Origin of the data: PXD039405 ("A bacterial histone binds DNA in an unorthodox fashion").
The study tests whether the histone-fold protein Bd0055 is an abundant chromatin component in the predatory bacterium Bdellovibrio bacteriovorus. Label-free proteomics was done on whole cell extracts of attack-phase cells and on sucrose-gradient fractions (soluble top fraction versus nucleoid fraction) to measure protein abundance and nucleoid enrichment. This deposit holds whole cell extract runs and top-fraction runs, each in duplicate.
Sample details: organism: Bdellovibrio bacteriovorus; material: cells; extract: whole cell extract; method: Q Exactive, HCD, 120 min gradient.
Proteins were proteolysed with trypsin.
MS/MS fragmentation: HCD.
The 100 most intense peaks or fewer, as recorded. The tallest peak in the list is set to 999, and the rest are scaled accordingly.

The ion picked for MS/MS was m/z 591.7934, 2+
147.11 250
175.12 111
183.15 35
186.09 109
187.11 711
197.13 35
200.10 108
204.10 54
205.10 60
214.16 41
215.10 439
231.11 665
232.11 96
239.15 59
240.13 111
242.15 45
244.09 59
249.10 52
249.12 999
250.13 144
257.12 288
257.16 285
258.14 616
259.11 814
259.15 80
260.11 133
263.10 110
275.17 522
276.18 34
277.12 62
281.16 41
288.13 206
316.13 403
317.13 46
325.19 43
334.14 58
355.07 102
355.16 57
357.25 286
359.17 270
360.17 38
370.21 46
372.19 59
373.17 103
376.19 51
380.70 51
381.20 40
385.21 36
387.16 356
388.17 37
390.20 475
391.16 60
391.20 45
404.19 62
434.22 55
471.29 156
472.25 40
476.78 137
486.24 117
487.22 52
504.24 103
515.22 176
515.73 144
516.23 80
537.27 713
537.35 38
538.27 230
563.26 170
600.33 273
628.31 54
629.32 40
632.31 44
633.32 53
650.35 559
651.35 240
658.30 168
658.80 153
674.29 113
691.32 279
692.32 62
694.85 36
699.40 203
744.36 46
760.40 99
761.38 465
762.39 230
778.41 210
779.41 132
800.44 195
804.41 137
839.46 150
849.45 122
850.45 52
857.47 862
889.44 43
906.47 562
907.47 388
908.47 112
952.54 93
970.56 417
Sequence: EFGAQLFDQK
Conf.: very strong, 99%
Mods: none | Error: +0.5 ppm | Share of listed intensity explained: 59% | Protein: PLD phosphodiesterase domain-containing protein (B9G79_01555, A0A1Z3N4E1) | Residues: 613-622 | Neutral mass: 1181.572 Da | Stretches of unproven order: E1-F2
Ion assignments:
| m/z | ion |
|---|---|
| 147.11 | y1 |
| 200.10 | int. AQ |
| 205.10 | int. FG |
| 214.16 | int. QL-CO |
| 242.15 | int. QL |
| 244.09 | int. DQ |
| 249.12 | a2 |
| 250.13 | a2 iso1 |
| 257.12 | int. GAQ |
| 257.16 | y2-H2O |
| 258.14 | y2-NH3 |
| 259.11 | b2-H2O |
| 259.15 | y2-NH3 iso1 |
| 260.11 | b2-H2O iso1 |
| 263.10 | int. FD |
| 275.17 | y2 |
| 276.18 | y2 iso1 |
| 277.12 | b2 |
| 316.13 | b3-H2O |
| 317.13 | b3-H2O iso1 |
| 334.14 | b3 |
| 370.21 | int. GAQL |
| 372.19 | y3-H2O |
| 373.17 | y3-NH3 |
| 376.19 | int. LFD |
| 380.70 | y6-H2O++ |
| 381.20 | y6-H2O++ iso1 |
| 387.16 | b4-H2O |
| 388.17 | b4-H2O iso1 |
| 390.20 | y3 |
| 391.16 | int. FDQ |
| 391.20 | y3 iso1 |
| 404.19 | int. FGAQ |
| 504.24 | int. QLFD |
| 515.22 | b5-H2O |
| 516.23 | b5-H2O iso1 |
| 537.27 | y4 |
| 538.27 | y4 iso1 |
| 628.31 | b6-H2O |
| 629.32 | b6-H2O iso1 |
| 633.32 | y5-NH3 |
| 650.35 | y5 |
| 651.35 | y5 iso1 |
| 760.40 | y6-H2O |
| 761.38 | y6-NH3 |
| 762.39 | y6-NH3 iso1 |
| 778.41 | y6 |
| 779.41 | y6 iso1 |
| 849.45 | y7 |
| 850.45 | y7 iso1 |
| 889.44 | y8-NH3 |
| 906.47 | y8 |
| 907.47 | y8 iso1 |
| 908.47 | y8 iso2 |